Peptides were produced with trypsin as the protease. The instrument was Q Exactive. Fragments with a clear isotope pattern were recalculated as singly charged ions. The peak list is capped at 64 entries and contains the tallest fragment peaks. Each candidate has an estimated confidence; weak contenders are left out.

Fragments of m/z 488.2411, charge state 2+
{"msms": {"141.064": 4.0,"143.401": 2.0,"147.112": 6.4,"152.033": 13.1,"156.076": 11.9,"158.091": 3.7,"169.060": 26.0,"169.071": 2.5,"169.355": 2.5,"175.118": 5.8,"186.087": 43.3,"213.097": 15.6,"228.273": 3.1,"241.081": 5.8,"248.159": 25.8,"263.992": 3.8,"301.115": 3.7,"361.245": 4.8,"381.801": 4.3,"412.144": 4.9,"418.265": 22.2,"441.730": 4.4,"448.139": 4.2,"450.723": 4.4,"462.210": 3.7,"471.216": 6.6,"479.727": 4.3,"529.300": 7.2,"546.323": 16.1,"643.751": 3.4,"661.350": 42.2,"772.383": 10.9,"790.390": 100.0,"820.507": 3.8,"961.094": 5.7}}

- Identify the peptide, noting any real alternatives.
  GQEDQGLTK, probability 0.99

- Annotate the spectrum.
  790.39 is y7, 186.09 is b2, 661.35 is y6, 169.06 is b2-NH3, 248.16 is y2, 418.27 is y4, 546.32 is y5, 772.38 is y7-H2O, 529.30 is y5-NH3, 147.11 is y1, 412.14 is b4-H2O, 361.25 is y3, 450.72 is y8-H2O²⁺, 479.73 is precursor-NH3²⁺, 158.09 is a2, 301.12 is int DQG

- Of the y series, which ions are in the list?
  y1, y2, y3, y4, y5, y6 and y7.

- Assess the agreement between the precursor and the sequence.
  Error +0.8 ppm vs. calculated m/z 488.2407.